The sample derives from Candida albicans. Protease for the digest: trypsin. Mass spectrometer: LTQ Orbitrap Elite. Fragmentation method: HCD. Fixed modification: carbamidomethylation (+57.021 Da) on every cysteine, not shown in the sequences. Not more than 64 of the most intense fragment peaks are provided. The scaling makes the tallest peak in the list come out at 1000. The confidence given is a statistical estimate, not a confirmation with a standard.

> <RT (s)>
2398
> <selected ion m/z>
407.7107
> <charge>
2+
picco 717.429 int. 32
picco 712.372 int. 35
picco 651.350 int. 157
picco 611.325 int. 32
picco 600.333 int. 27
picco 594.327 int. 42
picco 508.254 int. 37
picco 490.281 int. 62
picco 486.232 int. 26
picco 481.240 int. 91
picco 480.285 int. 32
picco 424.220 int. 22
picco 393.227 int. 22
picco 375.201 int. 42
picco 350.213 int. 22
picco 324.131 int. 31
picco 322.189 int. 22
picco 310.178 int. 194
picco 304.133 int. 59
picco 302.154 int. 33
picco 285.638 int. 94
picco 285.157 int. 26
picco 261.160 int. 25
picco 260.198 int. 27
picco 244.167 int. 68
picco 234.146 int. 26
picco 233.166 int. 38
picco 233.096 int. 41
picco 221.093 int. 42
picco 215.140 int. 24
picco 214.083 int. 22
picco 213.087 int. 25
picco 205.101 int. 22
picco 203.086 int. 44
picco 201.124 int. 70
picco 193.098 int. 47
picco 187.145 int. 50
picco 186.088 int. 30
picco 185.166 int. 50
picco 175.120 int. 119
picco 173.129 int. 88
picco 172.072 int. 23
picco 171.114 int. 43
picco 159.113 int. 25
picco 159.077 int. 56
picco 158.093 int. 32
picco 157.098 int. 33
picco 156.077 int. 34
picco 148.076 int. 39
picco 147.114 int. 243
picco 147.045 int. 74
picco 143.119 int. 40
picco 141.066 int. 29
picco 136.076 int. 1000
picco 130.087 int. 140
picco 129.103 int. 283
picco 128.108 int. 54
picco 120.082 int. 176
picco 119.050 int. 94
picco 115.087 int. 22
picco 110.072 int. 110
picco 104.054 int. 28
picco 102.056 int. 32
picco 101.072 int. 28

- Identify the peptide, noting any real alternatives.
  1. YGLGNYK | 0.99

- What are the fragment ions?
  * 129.103 = y(1)-H2O+
* 130.087 = y(1)-NH3+
* 136.076 = immonium Y
* 143.119 = int. GL-CO
* 147.114 = y(1)+
* 171.114 = int. GL
* 172.072 = int. GN
* 193.098 = a(2)+
* 221.093 = b(2)+
* 285.157 = int. LGN
* 310.178 = y(2)+
* 424.220 = y(3)+
* 481.240 = y(4)+
* 594.327 = y(5)+
* 651.350 = y(6)+

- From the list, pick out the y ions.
  y1, y2, y3, y4, y5 and y6.

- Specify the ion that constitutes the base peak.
  The peak at m/z 136.076 belongs to immonium Y, i.e. the immonium ion of tyrosine.

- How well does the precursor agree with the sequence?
  The calculated m/z equals 407.7083; accordingly, the error equals +5.8 ppm.

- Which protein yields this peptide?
  Alpha-MPP (MAS2, A0A1D8PN84), residues 492 to 498.